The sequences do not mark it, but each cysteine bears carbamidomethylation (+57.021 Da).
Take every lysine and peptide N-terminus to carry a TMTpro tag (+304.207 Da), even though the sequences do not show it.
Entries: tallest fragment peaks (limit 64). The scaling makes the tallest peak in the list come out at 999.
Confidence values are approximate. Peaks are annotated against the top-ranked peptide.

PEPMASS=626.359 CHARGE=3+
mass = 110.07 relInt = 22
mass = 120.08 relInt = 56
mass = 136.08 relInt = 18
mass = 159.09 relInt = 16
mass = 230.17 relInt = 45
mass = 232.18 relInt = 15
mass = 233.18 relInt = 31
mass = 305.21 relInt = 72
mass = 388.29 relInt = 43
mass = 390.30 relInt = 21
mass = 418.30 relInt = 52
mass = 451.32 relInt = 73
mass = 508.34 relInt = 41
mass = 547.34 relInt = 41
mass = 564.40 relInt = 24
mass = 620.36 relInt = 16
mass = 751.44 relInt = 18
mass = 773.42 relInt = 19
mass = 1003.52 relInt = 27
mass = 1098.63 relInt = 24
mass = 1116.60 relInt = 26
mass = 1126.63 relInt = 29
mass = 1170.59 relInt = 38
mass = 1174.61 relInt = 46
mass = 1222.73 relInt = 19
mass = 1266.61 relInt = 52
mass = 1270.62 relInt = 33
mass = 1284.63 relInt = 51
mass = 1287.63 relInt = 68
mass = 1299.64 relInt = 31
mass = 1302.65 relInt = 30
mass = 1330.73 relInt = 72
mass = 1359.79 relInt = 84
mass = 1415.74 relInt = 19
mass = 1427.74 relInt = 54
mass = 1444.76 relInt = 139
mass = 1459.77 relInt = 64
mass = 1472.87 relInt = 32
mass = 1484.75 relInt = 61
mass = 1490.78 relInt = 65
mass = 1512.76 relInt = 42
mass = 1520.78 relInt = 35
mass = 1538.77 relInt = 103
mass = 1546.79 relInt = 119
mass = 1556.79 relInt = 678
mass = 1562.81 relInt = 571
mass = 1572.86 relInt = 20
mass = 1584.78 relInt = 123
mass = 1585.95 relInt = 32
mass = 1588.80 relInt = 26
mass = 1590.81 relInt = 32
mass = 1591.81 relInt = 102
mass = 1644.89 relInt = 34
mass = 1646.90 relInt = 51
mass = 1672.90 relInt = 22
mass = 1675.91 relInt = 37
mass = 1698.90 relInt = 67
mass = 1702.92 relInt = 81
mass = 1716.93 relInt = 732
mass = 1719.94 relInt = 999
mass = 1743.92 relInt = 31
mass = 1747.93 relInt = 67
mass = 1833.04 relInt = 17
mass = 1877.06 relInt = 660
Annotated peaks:
451.32,y1 +K
751.44,y3 +WN
1003.52,y5 +TE[Cation:Na]
1116.60,y6 +L
1330.73,y8 +TL
1459.77,y9 +E
418.30,b1 +I
547.34,b2 +E
1126.63,b7
390.30,a1
1098.63,a7
620.36,parent-H2O+++
1877.06,parent
159.09,immonium W
305.21,intact tag
ID: IETLLTEWNK and a sodium ion in place of a proton (+21.982 Da), position not fixed by the fragments
Conf.: low, 40%
Other candidates: something else, low, 60%
Neutral mass: 1876.055 Da

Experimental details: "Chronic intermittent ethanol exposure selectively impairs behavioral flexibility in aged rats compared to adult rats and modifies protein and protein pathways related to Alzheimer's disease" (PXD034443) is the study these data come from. The sample was taken from Rattus norvegicus. Conditions of this sample: material: hippocampus; time: aged (70 weeks old at start); tmt mix: ethanol gavage and water gavage rats; fraction: 12. Digestion of the proteins employed trypsin. The instrument was Q Exactive HF.